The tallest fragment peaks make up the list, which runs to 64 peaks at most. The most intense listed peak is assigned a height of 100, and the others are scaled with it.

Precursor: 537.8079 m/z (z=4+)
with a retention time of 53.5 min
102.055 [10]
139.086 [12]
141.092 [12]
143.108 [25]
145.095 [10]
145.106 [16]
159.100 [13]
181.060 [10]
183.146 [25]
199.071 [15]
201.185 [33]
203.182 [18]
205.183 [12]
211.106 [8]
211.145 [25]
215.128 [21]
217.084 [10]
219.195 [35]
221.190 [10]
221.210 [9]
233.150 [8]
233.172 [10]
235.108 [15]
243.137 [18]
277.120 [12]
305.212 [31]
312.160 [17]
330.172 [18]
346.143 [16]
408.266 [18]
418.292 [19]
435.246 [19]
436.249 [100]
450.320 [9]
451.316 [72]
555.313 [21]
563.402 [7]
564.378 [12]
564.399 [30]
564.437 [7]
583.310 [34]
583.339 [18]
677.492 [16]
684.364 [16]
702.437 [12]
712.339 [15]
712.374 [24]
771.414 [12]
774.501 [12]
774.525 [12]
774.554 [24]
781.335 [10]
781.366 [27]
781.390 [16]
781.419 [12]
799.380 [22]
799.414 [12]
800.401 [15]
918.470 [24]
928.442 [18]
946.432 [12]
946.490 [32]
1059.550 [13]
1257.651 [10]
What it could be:
1) (+304.21)-MFESFIESVPLLK(+304.21) [very high, 99%]
Mods: an iTRAQ 8-plex tag on the N-terminus and an iTRAQ 8-plex tag on K13
Calculated mass: 2147.2162 Da
Error: -6.4 ppm
Explained intensity: 34%
Bonds covered: 8 of 12
Measured neutral mass: 2147.202 Da
Order not fixed by the main ion series: S4-I6, E7-V9
What each peak is:
102.055 [10] Imm-E
139.086 [12] n/a
141.092 [12] n/a
143.108 [25] n/a
145.095 [10] n/a
145.106 [16] n/a
159.100 [13] n/a
181.060 [10] n/a
183.146 [25] n/a
199.071 [15] n/a
201.185 [33] n/a
203.182 [18] n/a
205.183 [12] n/a
211.106 [8] n/a
211.145 [25] n/a
215.128 [21] n/a
217.084 [10] n/a
219.195 [35] n/a
221.190 [10] n/a
221.210 [9] n/a
233.150 [8] n/a
233.172 [10] n/a
235.108 [15] n/a
243.137 [18] n/a
277.120 [12] n/a
305.212 [31] intact tag
312.160 [17] n/a
330.172 [18] n/a
346.143 [16] n/a
408.266 [18] a1+
418.292 [19] n/a
435.246 [19] n/a
436.249 [100] b1+
450.320 [9] n/a
451.316 [72] y1+
555.313 [21] n/a
563.402 [7] n/a
564.378 [12] n/a
564.399 [30] y2+
564.437 [7] n/a
583.310 [34] b2+
583.339 [18] n/a
677.492 [16] y3+
684.364 [16] a3+
702.437 [12] n/a
712.339 [15] n/a
712.374 [24] b3+
771.414 [12] n/a
774.501 [12] n/a
774.525 [12] y4+
774.554 [24] n/a
781.335 [10] n/a
781.366 [27] n/a
781.390 [16] b4-H2O+
781.419 [12] n/a
799.380 [22] n/a
799.414 [12] n/a
800.401 [15] n/a
918.470 [24] n/a
928.442 [18] b5-H2O+
946.432 [12] n/a
946.490 [32] n/a
1059.550 [13] b6+
1257.651 [10] n/a

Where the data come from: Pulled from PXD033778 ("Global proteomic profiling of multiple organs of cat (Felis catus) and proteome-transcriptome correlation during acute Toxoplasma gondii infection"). The sample derives from Felis catus. Experimental condition: time: 7 days post-infection. Protein cleavage by trypsin. Instrument = TripleTOF 5600.